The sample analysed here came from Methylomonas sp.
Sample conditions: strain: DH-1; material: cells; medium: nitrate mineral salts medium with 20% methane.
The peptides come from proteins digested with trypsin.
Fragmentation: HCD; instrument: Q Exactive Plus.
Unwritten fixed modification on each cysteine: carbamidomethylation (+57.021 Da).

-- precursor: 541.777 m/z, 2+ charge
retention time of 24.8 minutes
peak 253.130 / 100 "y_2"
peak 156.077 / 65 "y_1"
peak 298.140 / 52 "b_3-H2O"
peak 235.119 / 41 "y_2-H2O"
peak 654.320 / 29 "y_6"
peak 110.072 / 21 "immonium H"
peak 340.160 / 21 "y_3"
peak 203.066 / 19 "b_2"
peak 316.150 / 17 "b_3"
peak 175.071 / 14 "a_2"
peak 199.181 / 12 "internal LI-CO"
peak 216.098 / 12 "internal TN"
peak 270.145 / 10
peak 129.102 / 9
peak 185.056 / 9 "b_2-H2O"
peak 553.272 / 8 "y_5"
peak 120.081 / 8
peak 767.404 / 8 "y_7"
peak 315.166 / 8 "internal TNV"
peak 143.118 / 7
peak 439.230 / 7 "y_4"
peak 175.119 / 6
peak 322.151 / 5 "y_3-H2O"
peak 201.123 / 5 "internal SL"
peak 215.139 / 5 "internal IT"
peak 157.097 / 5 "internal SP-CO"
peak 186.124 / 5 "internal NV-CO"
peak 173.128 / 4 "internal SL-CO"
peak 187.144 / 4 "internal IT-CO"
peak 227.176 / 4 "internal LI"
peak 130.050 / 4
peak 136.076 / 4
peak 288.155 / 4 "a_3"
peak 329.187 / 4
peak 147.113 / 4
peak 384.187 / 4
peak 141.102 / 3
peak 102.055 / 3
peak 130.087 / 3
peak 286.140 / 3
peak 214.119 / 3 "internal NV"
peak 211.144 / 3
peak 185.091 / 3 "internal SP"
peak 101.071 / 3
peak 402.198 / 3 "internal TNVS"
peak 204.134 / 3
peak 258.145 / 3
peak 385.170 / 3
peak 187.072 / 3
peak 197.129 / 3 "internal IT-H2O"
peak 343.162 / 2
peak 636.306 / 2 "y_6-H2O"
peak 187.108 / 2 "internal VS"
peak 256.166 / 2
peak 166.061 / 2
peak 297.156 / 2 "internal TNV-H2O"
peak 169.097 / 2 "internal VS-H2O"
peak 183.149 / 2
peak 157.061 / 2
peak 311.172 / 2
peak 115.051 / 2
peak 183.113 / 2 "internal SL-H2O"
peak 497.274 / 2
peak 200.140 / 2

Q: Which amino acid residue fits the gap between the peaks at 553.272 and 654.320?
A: The spacing comes out at 101.048. That corresponds to threonine (T), residue mass 101.048.

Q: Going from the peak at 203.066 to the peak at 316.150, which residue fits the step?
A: Observed difference: 113.084. Matching residue: leucine or isoleucine (L/I). Residue mass: 113.084.

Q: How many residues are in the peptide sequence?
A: It has 10 residues.

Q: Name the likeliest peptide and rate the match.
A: DSLITNVSPH
Confidence: firm, 99%

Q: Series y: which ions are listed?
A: y1, y2, y3, y4, y5, y6 and y7.

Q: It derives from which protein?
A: Protein HflC (A1507_02670, A0A177N3D8, Methylomonas koyamae), residues 142 to 151; it is shared, with other genes numbering 1.